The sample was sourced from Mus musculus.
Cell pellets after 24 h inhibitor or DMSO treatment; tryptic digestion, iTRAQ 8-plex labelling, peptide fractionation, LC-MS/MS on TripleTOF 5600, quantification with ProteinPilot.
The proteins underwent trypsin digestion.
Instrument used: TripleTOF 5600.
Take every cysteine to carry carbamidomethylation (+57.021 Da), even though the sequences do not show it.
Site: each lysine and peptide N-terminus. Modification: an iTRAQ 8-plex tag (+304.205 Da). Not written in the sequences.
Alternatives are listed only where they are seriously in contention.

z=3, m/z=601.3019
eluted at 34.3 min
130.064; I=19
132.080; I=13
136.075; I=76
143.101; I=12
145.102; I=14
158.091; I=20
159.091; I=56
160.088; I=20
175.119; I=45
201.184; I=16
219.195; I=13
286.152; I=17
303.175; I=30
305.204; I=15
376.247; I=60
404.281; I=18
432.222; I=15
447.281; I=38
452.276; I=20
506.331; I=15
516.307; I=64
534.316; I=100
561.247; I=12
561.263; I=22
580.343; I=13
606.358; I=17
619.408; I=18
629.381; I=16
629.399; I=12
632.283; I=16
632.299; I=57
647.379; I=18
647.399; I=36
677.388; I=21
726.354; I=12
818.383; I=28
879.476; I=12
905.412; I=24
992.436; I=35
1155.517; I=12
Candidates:
1. AASIYSSWAEEQR | 99%
Calculated mass: 1800.8949 Da
Error: -6.1 ppm
Cleavages seen: 12 of 12
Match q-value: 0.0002
Organism: Mus musculus
Measured neutral mass: 1800.884 Da
Order not shown by the fragments: none
Fragment matches: 136.08 [Imm-Y], 158.09 [y1-NH3], 159.09 [Imm-W], 175.12 [y1], 286.15 [y2-NH3], 303.18 [y2], 376.25 [b1], 432.22 [y3], 447.28 [b2], 506.33 [a3], 516.31 [b3-H2O], 534.32 [b3], 561.26 [y4], 619.41 [a4], 629.40 [b4-H2O], 632.30 [y5], 647.40 [b4], 818.38 [y6], 879.48 [b6-H2O], 905.41 [y7], 992.44 [y8], 1155.52 [y9]